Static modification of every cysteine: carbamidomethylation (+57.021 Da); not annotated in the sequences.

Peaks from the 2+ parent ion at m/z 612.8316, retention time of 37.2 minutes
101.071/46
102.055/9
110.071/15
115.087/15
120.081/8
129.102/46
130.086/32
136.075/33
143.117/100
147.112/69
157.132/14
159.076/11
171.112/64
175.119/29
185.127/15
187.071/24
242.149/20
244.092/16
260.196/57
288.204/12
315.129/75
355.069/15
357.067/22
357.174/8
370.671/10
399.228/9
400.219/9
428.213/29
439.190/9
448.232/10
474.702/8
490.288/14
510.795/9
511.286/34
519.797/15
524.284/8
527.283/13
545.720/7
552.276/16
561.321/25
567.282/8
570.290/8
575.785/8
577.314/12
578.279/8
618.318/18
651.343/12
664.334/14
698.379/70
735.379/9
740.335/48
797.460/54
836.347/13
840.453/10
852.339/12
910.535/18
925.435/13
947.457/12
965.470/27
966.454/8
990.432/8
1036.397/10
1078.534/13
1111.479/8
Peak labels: immonium Q 101.071, immonium E 102.055, immonium H 110.071, y1-H2O 129.102, y1-NH3 130.086, y1 147.112, a2 159.076, b2 187.071, internal QL 242.149, internal DQ 244.092, y2 260.196, b3 315.129, internal DQL 357.174, y7^2 399.228, a4 400.219, b4 428.213, internal HATE 439.190, y4 490.288, y9-H2O^2 510.795, y9-NH3^2 511.286, y9^2 519.797, b5 527.283, y5 561.321, y10^2 577.314, b6 664.334, y6 698.379, b7 735.379, y7 797.460, y8 910.535, b9-H2O 947.457, b9 965.470, b10 1078.534
Putative IDs:
1. ADQLVHATEIK (confident, 99%)
Mods: none
Elemental formula: C53H89N15O18
Theoretical neutral mass: 1223.6510 Da
Error: -1.9 ppm
Explained intensity: 59%
Bonds covered: 9 of 10

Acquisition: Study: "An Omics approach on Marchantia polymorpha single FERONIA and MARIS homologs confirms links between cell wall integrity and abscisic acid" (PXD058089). The material is from Marchantia polymorpha. The sample: run type: fraction series; material: thallus with rhizoids; pooled conditions: Tak-1, Tak-2, Mpfer-1, Mpmri-1; extract: strong cation exchange fractionation; fraction: SCX fraction 6. The protease here was trypsin. Tandem mass spectra were obtained on Q Exactive Plus by means of HCD fragmentation.